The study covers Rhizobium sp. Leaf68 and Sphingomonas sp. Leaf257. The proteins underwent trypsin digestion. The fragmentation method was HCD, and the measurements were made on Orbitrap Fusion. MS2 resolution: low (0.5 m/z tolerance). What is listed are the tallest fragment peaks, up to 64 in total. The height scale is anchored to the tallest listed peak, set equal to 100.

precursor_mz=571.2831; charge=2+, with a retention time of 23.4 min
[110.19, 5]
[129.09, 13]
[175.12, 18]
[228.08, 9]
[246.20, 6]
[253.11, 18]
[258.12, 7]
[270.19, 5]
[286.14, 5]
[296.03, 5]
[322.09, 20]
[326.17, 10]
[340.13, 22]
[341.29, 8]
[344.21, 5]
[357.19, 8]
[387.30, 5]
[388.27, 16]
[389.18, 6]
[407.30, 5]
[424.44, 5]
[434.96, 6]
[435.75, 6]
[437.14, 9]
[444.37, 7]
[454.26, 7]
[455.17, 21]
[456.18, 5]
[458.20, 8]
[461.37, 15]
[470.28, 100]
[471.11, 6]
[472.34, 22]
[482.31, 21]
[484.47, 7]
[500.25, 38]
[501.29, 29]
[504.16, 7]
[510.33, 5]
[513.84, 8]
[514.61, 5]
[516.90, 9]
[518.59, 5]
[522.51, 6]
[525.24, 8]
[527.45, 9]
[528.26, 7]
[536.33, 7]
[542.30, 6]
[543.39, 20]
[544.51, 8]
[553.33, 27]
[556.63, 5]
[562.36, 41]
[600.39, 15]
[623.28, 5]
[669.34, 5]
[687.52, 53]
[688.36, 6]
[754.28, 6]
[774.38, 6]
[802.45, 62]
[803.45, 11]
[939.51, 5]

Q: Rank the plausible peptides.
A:
1. SDHDSVLAAAR, firm, 99%

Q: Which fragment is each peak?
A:
110.19,immonium H
175.12,y1 or a2
228.08,y2-H2O
246.20,y2
322.09,b3-H2O
340.13,b3
344.21,y7^2
388.27,y4
389.18,y4 iso1
437.14,b4-H2O
455.17,b4
456.18,b4 iso1
461.37,y9-H2O^2
470.28,y9^2
501.29,y5
542.30,b5
562.36,p-H2O^2
600.39,y6
623.28,b6-H2O
669.34,y7-H2O
687.52,y7
688.36,y7 iso1
754.28,b7
802.45,y8
803.45,y8 iso1
939.51,y9

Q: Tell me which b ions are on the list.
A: b3, b4, b5 and b7.

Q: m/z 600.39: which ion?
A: For m/z 600.39, the assignment is y6: the last 6 residues (VLAAAR), charge 1+.

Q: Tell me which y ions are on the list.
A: y2, y4, y5, y6, y7, y8 and y9.